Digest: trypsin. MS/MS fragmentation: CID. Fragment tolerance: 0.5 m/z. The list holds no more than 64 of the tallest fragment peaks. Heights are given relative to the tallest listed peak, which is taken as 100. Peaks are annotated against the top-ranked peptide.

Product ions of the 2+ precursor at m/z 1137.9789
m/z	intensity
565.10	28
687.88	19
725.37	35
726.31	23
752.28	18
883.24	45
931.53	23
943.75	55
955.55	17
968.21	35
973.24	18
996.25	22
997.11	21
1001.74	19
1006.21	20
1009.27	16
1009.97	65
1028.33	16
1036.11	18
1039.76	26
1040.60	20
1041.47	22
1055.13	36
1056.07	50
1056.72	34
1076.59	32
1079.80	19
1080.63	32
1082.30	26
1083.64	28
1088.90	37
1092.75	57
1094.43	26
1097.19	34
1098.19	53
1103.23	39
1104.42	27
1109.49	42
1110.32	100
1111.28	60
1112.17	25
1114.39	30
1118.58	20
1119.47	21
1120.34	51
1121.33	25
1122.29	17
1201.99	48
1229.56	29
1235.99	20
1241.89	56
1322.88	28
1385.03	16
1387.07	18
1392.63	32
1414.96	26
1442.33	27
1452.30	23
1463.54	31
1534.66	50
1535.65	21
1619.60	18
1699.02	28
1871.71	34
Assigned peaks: y13 at 1534.66, b8 at 883.24, y6 at 725.37, b16 at 1871.71, y11 at 1392.63, y12 at 1463.54, y9 at 1114.39, y10 at 1229.56, y13 iso1 at 1535.65, y11-H2O++ at 687.88, b14-H2O at 1619.60, b9-H2O at 1028.33
Candidate: FDDEAYAAYDELFSYAC[Carbamidomethyl]PK
Est. probability: 0.90
Lower-ranked matches: none found
Mods: carbamidomethylation on C17
Molecular formula: C104H139N21O35S
Calculated mass: 2273.9463 Da
Precursor error: -1.3 ppm
Cleavages seen: 7 of 18
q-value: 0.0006